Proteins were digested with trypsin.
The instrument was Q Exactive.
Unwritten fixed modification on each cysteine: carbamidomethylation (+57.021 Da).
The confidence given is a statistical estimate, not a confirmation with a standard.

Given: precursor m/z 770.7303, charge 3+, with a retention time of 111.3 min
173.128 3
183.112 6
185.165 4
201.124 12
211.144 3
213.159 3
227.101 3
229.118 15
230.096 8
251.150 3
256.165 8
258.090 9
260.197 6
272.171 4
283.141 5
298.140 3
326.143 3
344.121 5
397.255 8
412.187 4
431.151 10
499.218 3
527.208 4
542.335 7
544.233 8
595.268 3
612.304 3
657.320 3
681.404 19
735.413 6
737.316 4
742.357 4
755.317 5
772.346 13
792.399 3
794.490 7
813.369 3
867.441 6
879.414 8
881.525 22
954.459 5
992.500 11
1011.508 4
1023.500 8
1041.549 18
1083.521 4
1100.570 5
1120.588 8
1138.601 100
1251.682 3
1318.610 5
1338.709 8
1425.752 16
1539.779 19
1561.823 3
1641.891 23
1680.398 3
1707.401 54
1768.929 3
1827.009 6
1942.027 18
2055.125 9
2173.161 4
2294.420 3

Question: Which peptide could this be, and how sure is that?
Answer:
- LDLSNNDISSLPCSLGNLHLK [0.99]

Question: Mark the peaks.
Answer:
260.197  y2
397.255  y3
681.404  y6
794.490  y7
881.525  y8
1041.549  y9
1138.601  y10
1251.682  y11
1338.709  y12
1425.752  y13
229.118  b2
657.320  b6
772.346  b7
1120.588  y10-H2O
755.317  b7-NH3
954.459  b9-H2O
201.124  a2
211.144  internal LP
230.096  internal PC-CO
251.150  internal LH
258.090  internal PC
344.121  internal NND
431.151  internal SNND

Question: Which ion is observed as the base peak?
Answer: m/z 1138.601: y10, the last 10 residues (PCSLGNLHLK), charge 1+.

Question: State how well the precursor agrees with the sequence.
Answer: Compared with the calculated m/z (770.7301), the error amounts to +0.2 ppm.

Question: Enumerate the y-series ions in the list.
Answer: y2, y3, y6, y7, y8, y9, y10, y11, y12 and y13.